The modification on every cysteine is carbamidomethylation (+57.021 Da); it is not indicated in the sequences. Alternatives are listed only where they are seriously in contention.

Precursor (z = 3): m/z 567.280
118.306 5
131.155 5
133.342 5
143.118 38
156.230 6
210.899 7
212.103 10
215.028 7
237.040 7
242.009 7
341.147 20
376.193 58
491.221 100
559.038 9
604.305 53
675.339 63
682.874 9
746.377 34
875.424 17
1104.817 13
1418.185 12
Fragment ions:
- 143.12: a2
- 212.10: internal-NP
- 341.15: internal-PNE
- 376.19: y3
- 491.22: y4
- 604.31: y5
- 675.34: y6
- 746.38: y7
- 875.42: y8
Best hit: GLSNPNELQ(+0.98)AAIDSNR - fair, 80%; else none of these - speculative, 20%
Measured neutral mass: 1698.818 Da

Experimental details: organism=Homo sapiens. enzyme=trypsin. The fragments were produced by HCD.